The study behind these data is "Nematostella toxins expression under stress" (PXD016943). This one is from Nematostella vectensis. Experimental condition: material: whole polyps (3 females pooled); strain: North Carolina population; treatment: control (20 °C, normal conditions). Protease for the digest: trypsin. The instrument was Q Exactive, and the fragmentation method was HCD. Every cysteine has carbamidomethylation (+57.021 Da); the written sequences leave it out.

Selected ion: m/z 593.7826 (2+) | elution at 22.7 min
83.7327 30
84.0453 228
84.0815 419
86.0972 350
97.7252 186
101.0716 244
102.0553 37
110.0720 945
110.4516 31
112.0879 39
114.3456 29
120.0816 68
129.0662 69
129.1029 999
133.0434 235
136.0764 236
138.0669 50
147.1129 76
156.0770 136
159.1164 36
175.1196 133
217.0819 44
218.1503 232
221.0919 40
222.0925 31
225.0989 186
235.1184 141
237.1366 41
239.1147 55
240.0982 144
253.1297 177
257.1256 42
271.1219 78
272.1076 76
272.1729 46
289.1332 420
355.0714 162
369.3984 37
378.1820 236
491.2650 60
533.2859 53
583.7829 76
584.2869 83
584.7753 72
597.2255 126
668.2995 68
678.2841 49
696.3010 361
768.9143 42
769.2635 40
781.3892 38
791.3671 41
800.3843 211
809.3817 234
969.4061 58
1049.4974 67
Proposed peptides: {"HSEDAGVICKA": 0.99}
Formula: C48H79N15O18S
Precursor error: +4.9 ppm
Explained intensity: 48%
Source protein: SRCR domain-containing protein (NEMVEDRAFT_v1g130928, A7STB9)
Observed mass: 1185.551 Da
Peak identities:
83.7327 30 ?
84.0453 228 imm E-H2O
84.0815 419 imm K-NH3
86.0972 350 imm L/I
97.7252 186 ?
101.0716 244 ?
102.0553 37 imm E
110.0720 945 imm H
110.4516 31 ?
112.0879 39 ?
114.3456 29 ?
120.0816 68 ?
129.0662 69 ?
129.1029 999 ?
133.0434 235 imm C(cam)
136.0764 236 ?
138.0669 50 ?
147.1129 76 ?
156.0770 136 ?
159.1164 36 ?
175.1196 133 ?
217.0819 44 ?
218.1503 232 y2
221.0919 40 ?
222.0925 31 ?
225.0989 186 b2
235.1184 141 ?
237.1366 41 ?
239.1147 55 ?
240.0982 144 ?
253.1297 177 ?
257.1256 42 ?
271.1219 78 ?
272.1076 76 ?
272.1729 46 ?
289.1332 420 ?
355.0714 162 ?
369.3984 37 ?
378.1820 236 y3
491.2650 60 y4
533.2859 53 ?
583.7829 76 ?
584.2869 83 ?
584.7753 72 precursor-H2O^2
597.2255 126 b6
668.2995 68 a7
678.2841 49 b7-H2O
696.3010 361 b7
768.9143 42 ?
769.2635 40 ?
781.3892 38 a8
791.3671 41 b8-H2O
800.3843 211 ?
809.3817 234 b8
969.4061 58 b9
1049.4974 67 y10